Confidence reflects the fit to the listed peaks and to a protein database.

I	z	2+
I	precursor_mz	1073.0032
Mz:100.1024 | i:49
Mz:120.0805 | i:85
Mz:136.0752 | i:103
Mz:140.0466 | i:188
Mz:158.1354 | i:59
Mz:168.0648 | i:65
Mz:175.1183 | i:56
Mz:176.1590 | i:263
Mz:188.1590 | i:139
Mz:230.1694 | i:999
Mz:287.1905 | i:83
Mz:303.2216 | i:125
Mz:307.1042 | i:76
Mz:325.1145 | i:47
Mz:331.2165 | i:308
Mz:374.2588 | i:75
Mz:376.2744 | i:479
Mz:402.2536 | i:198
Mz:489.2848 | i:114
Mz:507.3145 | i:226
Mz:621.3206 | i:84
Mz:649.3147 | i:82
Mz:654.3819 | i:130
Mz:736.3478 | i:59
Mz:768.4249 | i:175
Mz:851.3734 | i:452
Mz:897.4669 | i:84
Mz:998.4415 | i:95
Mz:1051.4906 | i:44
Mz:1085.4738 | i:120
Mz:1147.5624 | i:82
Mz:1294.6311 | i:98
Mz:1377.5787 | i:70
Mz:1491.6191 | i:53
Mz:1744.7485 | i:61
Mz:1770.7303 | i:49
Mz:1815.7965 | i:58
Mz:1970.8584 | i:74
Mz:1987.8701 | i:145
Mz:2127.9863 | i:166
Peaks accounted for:
376.27: y1
507.31: y2
654.38: y3
768.42: y4
897.47: y5
1147.56: y7
1294.63: y8
331.22: b1
402.25: b2
489.28: b3
649.31: b4
736.35: b5
851.37: b6
998.44: b7
1085.47: b8
1377.58: b10
1491.62: b11
303.22: a1
374.26: a2
621.32: a4
120.08: immonium F
136.08: immonium Y
230.17: tag ion
Leading candidate: (tmt)-TASC(cam)SDFSYENFMK(tmt)
ID confidence: firm
Alternatives: nothing close
Cleavages seen: 13 of 13 | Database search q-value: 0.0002 | Source protein: Thymus-specific serine protease (NEMVEDRAFT_v1g175585, A7SYK4) | Protein positions: 334-347 | Protein's organism: Nematostella vectensis

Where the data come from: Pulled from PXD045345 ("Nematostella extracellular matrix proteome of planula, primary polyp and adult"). In terms of species, the sample is from Nematostella vectensis. Protein digestion was performed with trypsin. Source instrument: Q Exactive.